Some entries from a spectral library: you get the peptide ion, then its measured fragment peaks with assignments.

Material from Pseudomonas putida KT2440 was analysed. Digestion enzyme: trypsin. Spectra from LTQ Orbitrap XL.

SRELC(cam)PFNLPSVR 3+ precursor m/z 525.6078
<pre>
- 110.0711, 237
- 120.0806, 326 (imm(F))
- 129.1024, 429
- 130.0863, 38
- 133.0425, 87 (imm(C(cam)))
- 136.0756, 396
- 143.1180, 73
- 145.0313, 436
- 147.1127, 152
- 171.1122, 99
- 175.1181, 267 (y1)
- 210.0254, 139
- 217.1335, 329
- 229.6393, 105 (y4^2+)
- 242.1496, 41
- 359.1719, 41 (PFN internal)
- 458.2712, 999 (y4)
- 465.2525, 91
- 468.2708, 79
- 486.2652, 192 (b4)
- 555.2929, 123
- 557.3356, 127
- 571.3572, 156 (y5)
- 631.7896, 37
- 637.3092, 78
- 646.2968, 622 (b5)
- 685.3967, 543 (y6)
- 1004.4551, 83 (b8)
</pre>
Confidence: confident, 99%

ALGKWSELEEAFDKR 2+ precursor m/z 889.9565
<pre>
- 129.1021, 477
- 175.1180, 278 (y1)
- 186.1230, 797 (GK internal)
- 210.0243, 110
- 303.2135, 999 (y2)
- 556.3217, 220 (b5)
- 765.3868, 47 (y6)
- 775.4311, 51
- 797.8929, 256 (y13^2+)
- 881.4599, 117
- 894.4289, 92 (y7)
- 967.5165, 109
- 1007.5127, 234 (y8)
- 1077.0372, 196
- 1136.5447, 92 (y9)
- 1223.5848, 625 (y10)
- 1409.6584, 788 (y11)
- 1476.6958, 166 (b13)
</pre>
Confidence: confident, 99%